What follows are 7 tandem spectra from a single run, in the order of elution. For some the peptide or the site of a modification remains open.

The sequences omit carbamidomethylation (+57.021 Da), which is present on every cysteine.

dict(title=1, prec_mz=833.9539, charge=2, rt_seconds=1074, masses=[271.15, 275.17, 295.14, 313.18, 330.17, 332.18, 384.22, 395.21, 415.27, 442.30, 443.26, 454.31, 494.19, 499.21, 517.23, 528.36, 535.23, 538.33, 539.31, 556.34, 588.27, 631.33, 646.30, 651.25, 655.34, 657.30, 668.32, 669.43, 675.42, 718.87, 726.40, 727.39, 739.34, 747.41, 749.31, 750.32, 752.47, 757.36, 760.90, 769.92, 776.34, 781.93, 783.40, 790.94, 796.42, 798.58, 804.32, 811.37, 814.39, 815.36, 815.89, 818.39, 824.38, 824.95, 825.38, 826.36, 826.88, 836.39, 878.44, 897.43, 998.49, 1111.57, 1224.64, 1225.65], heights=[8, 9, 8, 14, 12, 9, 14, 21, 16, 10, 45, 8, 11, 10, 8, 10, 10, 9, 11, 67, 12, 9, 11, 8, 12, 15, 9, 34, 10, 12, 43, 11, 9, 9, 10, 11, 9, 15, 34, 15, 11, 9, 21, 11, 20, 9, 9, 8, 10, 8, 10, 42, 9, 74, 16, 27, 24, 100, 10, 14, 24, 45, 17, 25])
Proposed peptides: {"SKNIILTNQEIEHK": "confident"}
Modified residues: none | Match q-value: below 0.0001
Explained peaks: y5 = 655.34, y6 +Q = 783.40, y7 +N = 897.43, y8 +T = 998.49, y9 +L = 1111.57, y10 +I = 1224.64, y12(2+) +NI = 726.40, b3 +SKN = 330.17, b4 +I = 443.26, b5 +I = 556.34, b6 +L = 669.43, b13(2+) = 760.90, y3-H2O = 395.21, y13-NH3(2+) = 781.93, b5-H2O = 538.33, b5-NH3 = 539.31, b7-H2O = 752.47, a4 = 415.27, precursor-H2O(2+) = 824.95

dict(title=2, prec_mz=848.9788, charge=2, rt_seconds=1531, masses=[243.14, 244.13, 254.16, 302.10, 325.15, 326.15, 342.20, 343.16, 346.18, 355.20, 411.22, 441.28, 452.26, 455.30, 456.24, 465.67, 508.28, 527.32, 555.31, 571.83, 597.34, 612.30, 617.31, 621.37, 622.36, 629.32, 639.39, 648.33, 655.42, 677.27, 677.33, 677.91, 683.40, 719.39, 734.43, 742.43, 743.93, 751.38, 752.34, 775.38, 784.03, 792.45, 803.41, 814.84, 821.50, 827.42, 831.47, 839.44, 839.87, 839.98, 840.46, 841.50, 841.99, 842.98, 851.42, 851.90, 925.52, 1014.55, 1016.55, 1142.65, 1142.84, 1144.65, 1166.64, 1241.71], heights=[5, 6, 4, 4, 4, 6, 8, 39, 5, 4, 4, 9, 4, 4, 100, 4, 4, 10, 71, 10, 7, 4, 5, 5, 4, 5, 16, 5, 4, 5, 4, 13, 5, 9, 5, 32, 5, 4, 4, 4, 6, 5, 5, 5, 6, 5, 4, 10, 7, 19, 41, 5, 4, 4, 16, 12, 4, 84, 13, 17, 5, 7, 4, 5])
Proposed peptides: {"NVELVKPSGLELKDR": "probable"}
Modified residues: none | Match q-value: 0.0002 | Protein match: Small ribosomal subunit protein uS5 (rpsE, A0A1G5J8Z3)
Explained peaks: y9 = 1014.55, y10 +K = 1142.65, y10(2+) = 571.83, y11 +V = 1241.71, y11(2+) = 621.37, y12(2+) +L = 677.91, y13(2+) +E = 742.43, b3 +NVE = 343.16, b4 +L = 456.24, b5 +V = 555.31, b6 +K = 683.40, b11 = 1166.64, b3-H2O = 325.15, a5 = 527.32, a6 = 655.42, precursor-H2O(2+) = 839.98, precursor-NH3(2+) = 840.46, internal VEL = 342.20, internal PSGL = 355.20

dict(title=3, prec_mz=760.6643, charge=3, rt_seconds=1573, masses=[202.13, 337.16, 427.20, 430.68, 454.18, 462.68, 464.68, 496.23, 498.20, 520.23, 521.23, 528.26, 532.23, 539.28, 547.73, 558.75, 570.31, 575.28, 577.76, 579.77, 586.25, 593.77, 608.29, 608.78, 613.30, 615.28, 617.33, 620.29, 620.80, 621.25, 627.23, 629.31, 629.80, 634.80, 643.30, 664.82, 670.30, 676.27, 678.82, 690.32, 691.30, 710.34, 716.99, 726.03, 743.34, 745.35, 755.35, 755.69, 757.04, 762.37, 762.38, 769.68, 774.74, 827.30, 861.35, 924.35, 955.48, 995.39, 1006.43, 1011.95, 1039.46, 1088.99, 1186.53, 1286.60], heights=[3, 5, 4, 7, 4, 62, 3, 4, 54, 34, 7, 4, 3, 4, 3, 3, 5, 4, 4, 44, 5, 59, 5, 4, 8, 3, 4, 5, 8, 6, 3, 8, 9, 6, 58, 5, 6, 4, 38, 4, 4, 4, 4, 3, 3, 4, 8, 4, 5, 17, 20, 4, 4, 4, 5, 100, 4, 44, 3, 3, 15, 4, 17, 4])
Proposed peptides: {"MAVSHAQAGADFVAPSDMM(+15.99)DGR": "possible", "MAVSHAQAGADFVAPSDM(+15.99)MDGR": "unlikely"}
The fragments leave the site open.
Protein match: Delta-aminolevulinic acid dehydratase (hemB, A0AAC9CZC7)
Explained peaks, assuming the first: y7 = 827.30, y8 +P = 924.35, y8(2+) = 462.68, y9 +A = 995.39, y9(2+) = 498.20, y10(2+) +V = 547.73, b9(2+) = 427.20, b11 +AD = 1039.46, b11(2+) = 520.23, b12 +F = 1186.53, b12(2+) = 593.77, b13(2+) +V = 643.30, b14(2+) +A = 678.82, y6-CH4SO = 676.27, y8-CH4SO(2+) = 430.68, b13-NH3(2+) = 634.80, b14-NH3(2+) = 670.30

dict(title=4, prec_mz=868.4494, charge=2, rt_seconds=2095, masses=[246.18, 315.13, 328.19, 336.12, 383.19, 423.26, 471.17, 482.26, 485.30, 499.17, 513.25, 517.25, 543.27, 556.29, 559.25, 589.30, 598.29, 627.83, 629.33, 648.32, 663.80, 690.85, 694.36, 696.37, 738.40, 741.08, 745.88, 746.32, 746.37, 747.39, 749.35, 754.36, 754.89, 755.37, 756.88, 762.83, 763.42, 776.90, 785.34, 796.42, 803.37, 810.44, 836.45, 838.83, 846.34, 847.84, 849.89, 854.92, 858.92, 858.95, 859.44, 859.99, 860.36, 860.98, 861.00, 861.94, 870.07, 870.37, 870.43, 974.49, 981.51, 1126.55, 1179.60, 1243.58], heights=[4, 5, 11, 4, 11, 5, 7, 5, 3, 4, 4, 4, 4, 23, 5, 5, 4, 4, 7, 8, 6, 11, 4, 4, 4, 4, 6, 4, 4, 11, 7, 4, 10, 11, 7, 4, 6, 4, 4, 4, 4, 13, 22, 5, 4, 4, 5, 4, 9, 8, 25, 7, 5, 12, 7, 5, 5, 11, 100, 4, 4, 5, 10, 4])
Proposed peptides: {"EIIKDM(+15.99)IDAGVNVFR": "probable"}
Modified residues: oxidation on M6 | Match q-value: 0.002
Explained peaks: y12(2+) = 690.85, y13(2+) +I = 747.39, b6 = 746.37, b7 +I = 859.44, b8 +D = 974.49, y13-H2O(2+) = 738.40, b9-CH4SO = 981.51, precursor-CH4SO(2+) = 836.45

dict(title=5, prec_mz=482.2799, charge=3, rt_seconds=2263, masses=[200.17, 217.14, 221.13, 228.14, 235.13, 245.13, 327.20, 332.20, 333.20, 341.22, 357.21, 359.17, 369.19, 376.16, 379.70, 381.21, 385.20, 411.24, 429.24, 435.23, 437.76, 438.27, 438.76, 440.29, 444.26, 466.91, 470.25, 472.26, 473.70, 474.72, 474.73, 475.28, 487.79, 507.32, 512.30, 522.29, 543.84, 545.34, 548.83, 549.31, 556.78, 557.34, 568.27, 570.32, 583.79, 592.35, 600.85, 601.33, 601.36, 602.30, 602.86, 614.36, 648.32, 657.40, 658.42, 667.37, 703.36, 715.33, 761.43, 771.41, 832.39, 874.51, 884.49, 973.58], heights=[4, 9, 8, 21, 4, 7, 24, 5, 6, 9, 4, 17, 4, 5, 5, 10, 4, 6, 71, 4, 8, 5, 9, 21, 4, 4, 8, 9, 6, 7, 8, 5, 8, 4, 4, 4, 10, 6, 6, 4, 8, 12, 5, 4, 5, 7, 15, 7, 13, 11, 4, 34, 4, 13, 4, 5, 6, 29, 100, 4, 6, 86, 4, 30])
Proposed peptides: {"MINIVLFGKPGAGK": "confident"}
Modified residues: none | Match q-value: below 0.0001
Explained peaks: y4 = 332.20, y5 +P = 429.24, y6 +K = 557.34, y7 +G = 614.36, y8 +F = 761.43, y8(2+) = 381.21, y9 +L = 874.51, y9(2+) = 437.76, y10 +V = 973.58, y11(2+) +I = 543.84, y12(2+) +N = 600.85, y13(2+) +I = 657.40, b2 +MI = 245.13, b3 +N = 359.17, b4 +I = 472.26, y12-NH3(2+) = 592.35, a2 = 217.14, internal NIV = 327.20, internal INIV = 440.29

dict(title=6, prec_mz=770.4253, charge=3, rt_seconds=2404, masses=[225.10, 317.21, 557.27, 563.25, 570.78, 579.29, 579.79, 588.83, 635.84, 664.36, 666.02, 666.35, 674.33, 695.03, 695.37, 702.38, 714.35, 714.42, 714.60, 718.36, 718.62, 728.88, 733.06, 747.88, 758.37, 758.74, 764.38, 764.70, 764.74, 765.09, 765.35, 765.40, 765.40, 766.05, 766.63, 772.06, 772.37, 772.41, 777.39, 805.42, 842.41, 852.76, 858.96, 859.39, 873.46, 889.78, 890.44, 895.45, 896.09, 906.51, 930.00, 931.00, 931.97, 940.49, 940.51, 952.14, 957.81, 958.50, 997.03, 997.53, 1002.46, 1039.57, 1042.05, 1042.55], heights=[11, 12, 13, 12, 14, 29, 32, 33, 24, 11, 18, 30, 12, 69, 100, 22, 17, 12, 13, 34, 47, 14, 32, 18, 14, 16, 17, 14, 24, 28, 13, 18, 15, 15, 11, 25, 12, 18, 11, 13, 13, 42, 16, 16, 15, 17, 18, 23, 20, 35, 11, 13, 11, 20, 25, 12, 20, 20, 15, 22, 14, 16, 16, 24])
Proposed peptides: {"ILSHINLDVQHGEFIYIIGK": "confident"}
Modified residues: none | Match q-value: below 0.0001
Explained peaks: y3 +IGK = 317.21, y9 = 1039.57, y10(2+) +H = 588.83, y12(2+) +VQ = 702.38, y15(2+) +NLD = 873.46, y16(2+) +I = 930.00, y17(3+) +H = 666.02, y18(2+) +S = 1042.05, y18(3+) = 695.03, b8 = 906.51, b11(2+) +VQH = 635.84, b12(2+) +G = 664.36, b13(2+) +E = 728.88, b15(2+) +FI = 858.96, b16(2+) +Y = 940.49, b17(2+) +I = 997.03, b16-NH3(2+) = 931.97, precursor-NH3(3+) = 764.74, y17(3+) M+1 = 666.35, y18(3+) M+1 = 695.37, b17(2+) M+1 = 997.53, y18(2+) M+1 = 1042.55

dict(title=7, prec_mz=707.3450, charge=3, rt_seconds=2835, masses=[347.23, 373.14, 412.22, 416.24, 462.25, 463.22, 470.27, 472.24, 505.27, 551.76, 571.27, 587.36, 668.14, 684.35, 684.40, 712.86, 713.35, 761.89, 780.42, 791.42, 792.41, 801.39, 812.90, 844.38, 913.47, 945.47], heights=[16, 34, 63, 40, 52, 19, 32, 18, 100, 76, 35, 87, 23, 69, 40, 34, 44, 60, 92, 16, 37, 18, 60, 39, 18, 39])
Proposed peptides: {"DVENILQTLGMDLTDDSIK": "probable"}
Modified residues: none | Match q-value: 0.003 | Protein match: GTP cyclohydrolase 1 (folE, A0AAC9D0S5)
Explained peaks: y3 +SIK = 347.23, y4 +D = 462.25, y7 +LTD = 791.42, b5 = 571.27, b6 +L = 684.35, b8 +QT = 913.47

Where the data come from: The sample originates from Flavobacterium sp. F52. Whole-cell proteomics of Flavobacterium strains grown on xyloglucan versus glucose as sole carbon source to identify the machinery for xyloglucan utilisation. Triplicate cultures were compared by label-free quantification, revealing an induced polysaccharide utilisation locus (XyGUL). Digestion was done with trypsin. Instrument | Orbitrap Fusion.